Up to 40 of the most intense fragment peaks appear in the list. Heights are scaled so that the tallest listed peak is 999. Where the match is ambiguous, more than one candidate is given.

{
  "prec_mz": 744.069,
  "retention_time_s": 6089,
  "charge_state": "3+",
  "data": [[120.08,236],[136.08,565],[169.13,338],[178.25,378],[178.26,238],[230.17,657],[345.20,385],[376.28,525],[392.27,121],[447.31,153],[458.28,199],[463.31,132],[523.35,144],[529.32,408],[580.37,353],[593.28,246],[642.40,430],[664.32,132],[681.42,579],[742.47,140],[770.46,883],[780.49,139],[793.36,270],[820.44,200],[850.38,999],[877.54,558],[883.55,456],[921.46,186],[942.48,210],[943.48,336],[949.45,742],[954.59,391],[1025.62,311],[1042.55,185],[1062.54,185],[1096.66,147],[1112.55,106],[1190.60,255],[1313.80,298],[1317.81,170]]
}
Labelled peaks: [(376.28, "y1"), (523.35, "y2"), (580.37, "y3"), (681.42, "y4"), (780.49, "y5"), (877.54, "y6"), (593.28, "b3"), (664.32, "b4"), (793.36, "b5"), (850.38, "b6"), (949.45, "b7"), (1062.54, "b8"), (1190.60, "b10"), (921.46, "a7"), (120.08, "Imm-F"), (136.08, "Imm-Y"), (230.17, "tag ion")]
Likeliest peptide: (+229.16)-EAM(+31.99)AEGVLAGYPVTGFK(+229.16) (prob. 0.90)
PTMs: a TMT 6/10/11-plex tag on the N-terminus, dioxidation on M3 and a TMT 6/10/11-plex tag on K17; Formula: C95[13C]8H162N20[15N]2O30S; Calculated monoisotopic mass: 2229.1757 Da; Intensity explained: 51%; Cleavages seen: 13 of 16; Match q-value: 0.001; Source protein: Elongation factor G (Dhaf_2972, B8FYS2); Residues: 524-540; Taxon: Desulfitobacterium hafniense; Observed mass: 2229.185 Da; Residues the ladder does not order: E1-M3, A9-G10

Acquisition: Sample species: Desulfitobacterium hafniense DCB-2. Sample details: strain: DCB-2; material: cells; extract: OFF-Gel peptide fraction; fraction: 02. Digestion: trypsin. The instrument in this experiment was Orbitrap Fusion Lumos; ions were fragmented by HCD.